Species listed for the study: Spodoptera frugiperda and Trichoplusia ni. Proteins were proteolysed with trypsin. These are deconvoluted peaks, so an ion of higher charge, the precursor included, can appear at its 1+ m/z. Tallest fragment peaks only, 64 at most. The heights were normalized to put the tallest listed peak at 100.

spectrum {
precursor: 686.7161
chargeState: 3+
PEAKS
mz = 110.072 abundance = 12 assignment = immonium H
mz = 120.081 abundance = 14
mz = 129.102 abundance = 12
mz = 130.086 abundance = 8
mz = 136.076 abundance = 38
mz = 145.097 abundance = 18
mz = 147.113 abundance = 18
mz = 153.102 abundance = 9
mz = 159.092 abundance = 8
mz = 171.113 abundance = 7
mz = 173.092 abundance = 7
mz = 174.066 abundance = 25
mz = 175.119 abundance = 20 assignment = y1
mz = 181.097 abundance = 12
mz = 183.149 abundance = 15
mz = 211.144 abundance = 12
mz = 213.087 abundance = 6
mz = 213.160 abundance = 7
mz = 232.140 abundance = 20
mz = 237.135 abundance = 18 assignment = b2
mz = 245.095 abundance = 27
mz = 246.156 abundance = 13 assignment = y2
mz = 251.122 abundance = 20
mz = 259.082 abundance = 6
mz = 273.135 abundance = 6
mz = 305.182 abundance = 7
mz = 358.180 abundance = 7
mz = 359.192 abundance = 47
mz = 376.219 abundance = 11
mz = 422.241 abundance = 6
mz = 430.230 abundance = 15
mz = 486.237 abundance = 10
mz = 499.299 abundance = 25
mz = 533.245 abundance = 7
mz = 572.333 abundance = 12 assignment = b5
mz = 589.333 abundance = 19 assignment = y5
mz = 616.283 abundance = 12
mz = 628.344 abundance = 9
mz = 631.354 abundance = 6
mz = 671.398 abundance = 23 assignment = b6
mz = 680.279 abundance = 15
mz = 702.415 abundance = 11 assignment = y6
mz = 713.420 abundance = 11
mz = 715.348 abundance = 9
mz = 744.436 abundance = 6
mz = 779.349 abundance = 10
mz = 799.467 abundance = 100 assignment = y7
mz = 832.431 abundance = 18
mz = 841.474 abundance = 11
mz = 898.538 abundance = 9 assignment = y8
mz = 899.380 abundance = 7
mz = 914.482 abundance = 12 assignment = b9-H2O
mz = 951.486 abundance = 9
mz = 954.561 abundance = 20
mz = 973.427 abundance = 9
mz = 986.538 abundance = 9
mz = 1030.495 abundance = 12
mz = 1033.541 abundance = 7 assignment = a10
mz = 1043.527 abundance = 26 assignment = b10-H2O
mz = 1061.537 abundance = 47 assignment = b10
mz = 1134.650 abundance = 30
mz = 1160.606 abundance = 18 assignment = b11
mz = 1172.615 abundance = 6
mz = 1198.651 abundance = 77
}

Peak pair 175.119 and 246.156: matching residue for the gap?
A gap of 71.037 fits alanine (A), residue mass 71.037.

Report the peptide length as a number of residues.
Peptide length = 19 residues.

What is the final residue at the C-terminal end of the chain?
That is arginine (R).

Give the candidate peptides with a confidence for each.
1) VHVVHVSSSEVVPLLTEAR, very high, 99%

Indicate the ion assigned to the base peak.
The ion y7 gives the peak at m/z 799.467; it corresponds to the last 7 residues (PLLTEAR), charge 1+.

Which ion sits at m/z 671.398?
For m/z 671.398, the assignment is b6: the first 6 residues (VHVVHV), charge 1+.

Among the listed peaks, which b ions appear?
b2, b5, b6, b10 and b11.

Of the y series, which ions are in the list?
y1, y2, y5, y6, y7 and y8.